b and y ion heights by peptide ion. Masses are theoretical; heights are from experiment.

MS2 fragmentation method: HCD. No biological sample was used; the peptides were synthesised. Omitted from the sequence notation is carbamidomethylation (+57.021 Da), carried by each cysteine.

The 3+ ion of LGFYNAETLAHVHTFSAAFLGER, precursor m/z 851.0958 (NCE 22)
[850.442,10] <y8>
[851.423,100] <b15^2>
[943.481,2] <y17^2>
[979.000,2] <y18^2>
[1036.021,2] <y19^2>
[1117.553,1] <y20^2>

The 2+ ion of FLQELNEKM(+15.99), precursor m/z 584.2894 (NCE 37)
[166.053,54] <y1>
[261.160,44] <b2>
[294.148,100] <y2>
[325.663,3] <y5^2>
[389.218,20] <b3>
[423.191,46] <y3>
[518.261,10] <b4>
[537.234,59] <y4>
[650.318,45] <y5>
[779.360,39] <y6>
[907.419,20] <y7>
[1020.503,5] <y8>

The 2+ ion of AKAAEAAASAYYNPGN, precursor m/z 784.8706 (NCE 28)
[133.061,2] <y1>
[190.082,2] <y2>
[200.139,1] <b2>
[287.135,100] <y3>
[342.214,1] <b4>
[401.178,12] <y4>
[471.256,3] <b5>
[542.293,4] <b6>
[564.241,1] <y5>
[613.330,6] <b7>
[641.807,2] <b13^2>
[684.367,9] <b8>
[727.305,1] <y6>
[771.400,5] <b9>
[842.437,9] <b10>
[1005.500,11] <b11>
[1168.563,11] <b12>
[1282.606,35] <b13>

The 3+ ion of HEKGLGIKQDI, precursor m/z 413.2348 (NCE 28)
[132.102,69] <y1>
[247.129,14] <y2>
[267.109,24] <b2>
[283.158,9] <b5^2>
[368.211,18] <b7^2>
[395.204,10] <b3>
[432.259,17] <b8^2>
[452.225,13] <b4>
[496.288,34] <b9^2>
[503.282,23] <y4>
[553.801,100] <b10^2>
[622.331,9] <b6>
[673.388,29] <y6>
[735.415,20] <b7>

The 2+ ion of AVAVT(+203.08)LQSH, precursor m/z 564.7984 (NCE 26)
[156.077,6] <y1>
[171.113,100] <b2>
[242.150,67] <b3>
[243.109,16] <y2>
[341.218,31] <b4>
[371.167,50] <y3>
[484.251,40] <y4>
[788.378,15] <y5>
[887.447,13] <y6>
[958.484,38] <y7>

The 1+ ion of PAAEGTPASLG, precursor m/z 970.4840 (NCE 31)
[169.097,17] <b2>
[240.134,21] <b3>
[369.177,20] <b4>
[426.198,13] <b5>
[444.245,100] <y5>
[527.246,43] <b6>
[545.293,7] <y6>
[695.336,11] <b8>
[782.368,16] <b9>
[895.452,9] <b10>

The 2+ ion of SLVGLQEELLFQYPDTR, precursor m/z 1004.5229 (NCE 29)
[175.119,7] <y1>
[201.123,30] <b2>
[276.167,70] <y2>
[300.192,7] <b3>
[357.213,20] <b4>
[391.194,5] <y3>
[470.297,12] <b5>
[488.246,79] <y4>
[598.356,6] <b6>
[651.310,68] <y5>
[727.398,7] <b7>
[779.368,48] <y6>
[856.441,11] <b8>
[926.437,100] <y7>
[969.525,10] <b9>
[1039.521,56] <y8>
[1082.609,7] <b10>
[1152.605,40] <y9>
[1229.678,3] <b11>
[1281.647,36] <y10>
[1357.736,2] <b12>
[1410.690,49] <y11>
[1538.749,40] <y12>
[1651.833,6] <y13>
[1708.854,20] <y14>
[1807.922,1] <y15>

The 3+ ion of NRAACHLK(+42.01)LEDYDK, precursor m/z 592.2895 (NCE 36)
[147.113,32] <y1>
[262.140,27] <y2>
[271.151,4] <b2>
[355.661,47] <b6^2>
[412.203,11] <b7^2>
[413.226,17] <b4>
[425.203,23] <y3>
[497.256,100] <b8^2>
[540.230,12] <y4>
[553.798,23] <b9^2>
[573.256,45] <b5>
[601.806,3] <y9^2>
[618.319,15] <b10^2>
[669.273,13] <y5>
[675.833,46] <b11^2>
[710.315,44] <b6>
[757.364,1] <b12^2>
[782.357,20] <y6>
[814.878,5] <b13^2>
[823.399,27] <b7>
[952.462,20] <y7>
[993.505,6] <b8>
[1065.546,9] <y8>

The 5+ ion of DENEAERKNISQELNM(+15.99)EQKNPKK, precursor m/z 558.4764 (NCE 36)
[147.113,100] <y1>
[186.634,3] <y3^2>
[245.077,82] <b2>
[275.208,23] <y2>
[307.703,5] <y5^2>
[359.120,10] <b3>
[371.732,5] <y6^2>
[372.261,82] <y3>
[415.892,4] <y10^3>
[436.253,6] <y7^2>
[486.303,29] <y4>
[488.162,4] <b4>
[509.771,24] <y8^2>
[543.744,7] <b9^2>
[566.793,70] <y9^2>
[600.286,8] <b10^2>
[606.312,3] <y15^3>
[623.335,43] <y10^2>
[643.802,5] <b11^2>
[687.856,26] <y11^2>
[742.457,13] <y6>
[744.058,5] <y18^3>
[751.885,10] <y12^2>
[767.737,18] <y19^3>
[795.401,19] <y13^2>
[871.500,14] <y7>
[1018.535,4] <y8>

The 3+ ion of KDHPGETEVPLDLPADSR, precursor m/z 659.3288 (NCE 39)
[175.119,21] <y1>
[244.129,4] <b2>
[262.151,100] <y2>
[273.138,9] <y5^2>
[332.656,2] <b6^2>
[377.178,5] <y3>
[381.188,22] <b3>
[383.180,4] <b7^2>
[447.701,7] <b8^2>
[448.215,9] <y4>
[478.241,2] <b4>
[492.261,3] <y9^2>
[497.235,4] <b9^2>
[545.268,67] <y5>
[545.762,2] <b10^2>
[658.352,45] <y6>
[664.305,5] <b6>
[765.353,6] <b7>
[773.379,34] <y7>
[886.463,14] <y8>
[894.395,25] <b8>
[983.516,28] <y9>
[993.464,15] <b9>